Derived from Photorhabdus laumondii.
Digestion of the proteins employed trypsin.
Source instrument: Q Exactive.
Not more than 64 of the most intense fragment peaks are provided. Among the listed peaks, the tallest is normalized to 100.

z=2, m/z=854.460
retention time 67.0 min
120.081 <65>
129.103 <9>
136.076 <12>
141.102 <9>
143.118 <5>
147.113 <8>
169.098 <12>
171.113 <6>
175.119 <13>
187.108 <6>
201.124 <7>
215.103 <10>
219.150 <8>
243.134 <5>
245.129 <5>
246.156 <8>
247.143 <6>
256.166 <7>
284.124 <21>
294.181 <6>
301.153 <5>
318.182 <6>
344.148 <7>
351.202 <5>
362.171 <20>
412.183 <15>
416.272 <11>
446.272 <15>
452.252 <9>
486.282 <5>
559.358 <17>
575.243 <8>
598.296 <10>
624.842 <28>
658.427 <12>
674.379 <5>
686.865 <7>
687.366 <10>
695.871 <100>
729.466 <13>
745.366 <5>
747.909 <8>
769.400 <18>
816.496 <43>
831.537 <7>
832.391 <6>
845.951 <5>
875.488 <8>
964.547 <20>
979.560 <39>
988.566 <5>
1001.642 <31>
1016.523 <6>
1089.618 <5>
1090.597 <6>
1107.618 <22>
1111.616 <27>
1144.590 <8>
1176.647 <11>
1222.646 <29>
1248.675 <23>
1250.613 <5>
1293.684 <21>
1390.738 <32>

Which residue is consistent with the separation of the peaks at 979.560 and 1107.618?
The two peaks differ by 128.058; this matches glutamine (Q), residue mass 128.059.

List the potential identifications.
LGFPADQYSAVLSLAR
ID confidence: 0.99

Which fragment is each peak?
175.119: y1, 246.156: y2, 446.272: y4, 559.358: y5, 658.427: y6, 729.466: y7, 816.496: y8, 979.560: y9, 1107.618: y10, 1222.646: y11, 1293.684: y12, 1390.738: y13, 695.871: y13^2, 769.400: y14^2, 171.113: b2, 318.182: b3, 1090.597: y10-NH3, 686.865: y13-H2O^2, 143.118: a2, 845.951: p-NH3^2, 141.102: int PA-CO, 169.098: int PA, 201.124: int LS, 245.129: int FP, 284.124: int PAD, 412.183: int PADQ, 575.243: int PADQY, 120.081: imm F, 136.076: imm Y, 687.366: y13-H2O^2 iso1
Likely interfering peptide: DVFVHFSAIQITGFK, 2+, precursor 854.96. Ions: 147.113: y1, 215.103: b2, 294.181: y2, 351.202: y3, 362.171: b3, 452.252: y4, 598.296: b5, 745.366: b6, 832.391: b7, 964.547: y9, 1016.523: b9, 1111.616: y10, 1144.590: b10, 1248.675: y11